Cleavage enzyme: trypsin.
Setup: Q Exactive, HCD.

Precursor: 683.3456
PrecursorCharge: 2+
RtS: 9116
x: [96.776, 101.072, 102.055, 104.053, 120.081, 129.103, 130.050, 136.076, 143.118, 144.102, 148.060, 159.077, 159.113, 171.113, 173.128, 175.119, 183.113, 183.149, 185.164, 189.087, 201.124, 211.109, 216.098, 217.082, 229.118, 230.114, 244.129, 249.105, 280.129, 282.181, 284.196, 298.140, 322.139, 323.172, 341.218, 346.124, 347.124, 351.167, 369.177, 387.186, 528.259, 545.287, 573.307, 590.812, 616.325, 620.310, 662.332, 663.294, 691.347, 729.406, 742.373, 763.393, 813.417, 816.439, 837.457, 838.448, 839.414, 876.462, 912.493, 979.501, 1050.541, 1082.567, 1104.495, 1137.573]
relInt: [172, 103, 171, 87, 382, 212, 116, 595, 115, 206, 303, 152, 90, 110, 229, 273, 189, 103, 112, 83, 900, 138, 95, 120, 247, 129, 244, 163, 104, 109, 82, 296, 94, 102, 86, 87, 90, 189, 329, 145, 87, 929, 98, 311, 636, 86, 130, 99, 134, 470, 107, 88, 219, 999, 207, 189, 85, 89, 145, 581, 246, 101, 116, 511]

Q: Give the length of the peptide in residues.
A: 12 residues long.

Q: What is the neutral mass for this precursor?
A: 1364.677 Da, found by subtracting 1.00728 from the m/z and multiplying the difference by 2.

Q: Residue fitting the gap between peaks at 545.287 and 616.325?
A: For a gap of 71.038, the match is alanine (A), with residue mass 71.037.

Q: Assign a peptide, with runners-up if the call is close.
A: EVSAYSLAPLC[Carbamidomethyl]R
Estimated confidence: 99%

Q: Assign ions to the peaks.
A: 102.055 [a1]; 136.076 [immonium Y]; 159.077 [int. SA]; 175.119 [y1]; 201.124 [a2]; 211.109 [b2-H2O]; 229.118 [b2]; 282.181 [int. LAP]; 298.140 [b3-H2O]; 322.139 [int. SAY]; 369.177 [b4-H2O]; 387.186 [b4]; 528.259 [y4-NH3]; 545.287 [y4]; 616.325 [y5]; 729.406 [y6]; 816.439 [y7]; 979.501 [y8]; 1050.541 [y9]; 1137.573 [y10]

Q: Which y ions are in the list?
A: y1, y4, y5, y6, y7, y8, y9 and y10.